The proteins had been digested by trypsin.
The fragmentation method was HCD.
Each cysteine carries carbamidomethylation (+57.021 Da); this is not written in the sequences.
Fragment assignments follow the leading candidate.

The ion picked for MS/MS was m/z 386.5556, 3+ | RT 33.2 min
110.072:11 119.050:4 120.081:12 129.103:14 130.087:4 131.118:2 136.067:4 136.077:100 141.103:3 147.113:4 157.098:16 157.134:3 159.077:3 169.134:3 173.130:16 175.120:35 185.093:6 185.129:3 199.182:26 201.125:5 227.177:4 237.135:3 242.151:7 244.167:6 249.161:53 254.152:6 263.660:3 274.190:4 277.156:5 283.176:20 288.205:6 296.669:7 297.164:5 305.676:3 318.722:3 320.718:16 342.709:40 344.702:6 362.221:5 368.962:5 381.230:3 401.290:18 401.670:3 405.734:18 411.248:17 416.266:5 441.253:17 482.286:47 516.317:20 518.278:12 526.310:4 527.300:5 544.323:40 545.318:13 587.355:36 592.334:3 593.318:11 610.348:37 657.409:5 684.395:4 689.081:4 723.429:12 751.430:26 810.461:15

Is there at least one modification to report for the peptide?
No, none.

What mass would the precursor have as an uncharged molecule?
Applying (m/z − 1.00728) × 3 yields 1156.645 Da.

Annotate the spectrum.
175.120 = y1 +R, 274.190 = y2 +V, 411.248 = y3 +H, 482.286 = y4 +A, 610.348 = y5 +Q, 305.676 = y5^2, 723.429 = y6 +L, 362.221 = y6^2, 810.461 = y7 +S, 405.734 = y7^2, 441.253 = y8^2 +A, 277.156 = b2 +YL, 593.318 = y5-NH3, 297.164 = y5-NH3^2, 249.161 = a2, 157.134 = LA-CO internal, 159.077 = AS internal, 173.130 = SL-CO internal, 185.129 = LA internal, 201.125 = SL internal, 237.135 = HV internal, 242.151 = LQ internal, 110.072 = immonium H, 136.077 = immonium Y

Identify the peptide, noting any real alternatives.
YLASLQAHVR - confident, 99%

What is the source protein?
Zinc finger protein 77 (ZNF77, Q15935), residues 531 to 540.

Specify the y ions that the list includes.
y1, y2, y3, y4, y5, y6, y7 and y8.